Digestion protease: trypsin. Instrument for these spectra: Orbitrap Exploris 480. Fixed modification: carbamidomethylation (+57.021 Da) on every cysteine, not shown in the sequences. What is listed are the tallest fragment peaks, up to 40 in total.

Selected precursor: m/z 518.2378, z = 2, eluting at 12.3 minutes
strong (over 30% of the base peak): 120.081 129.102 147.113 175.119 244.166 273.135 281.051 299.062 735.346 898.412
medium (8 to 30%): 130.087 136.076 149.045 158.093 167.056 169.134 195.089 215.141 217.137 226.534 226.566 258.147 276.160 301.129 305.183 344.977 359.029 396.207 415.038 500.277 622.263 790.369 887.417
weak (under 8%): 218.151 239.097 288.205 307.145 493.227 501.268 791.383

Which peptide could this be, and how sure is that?
HYLECSAR - very high

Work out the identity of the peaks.
Y immonium 136.076
y1-NH3 158.093
y1 175.119
a2 273.135
b2 301.129
b3-H2O 396.207
y4 493.227
y5 622.263
y6 735.346
y7 898.412

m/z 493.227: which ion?
At m/z 493.227: y4, corresponding to the last 4 residues (CSAR), charge 1+.

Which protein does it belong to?
Small GTPase-binding protein (FOMPIDRAFT_1023969, S8FFL0, Fomitopsis schrenkii), residues 155 to 162.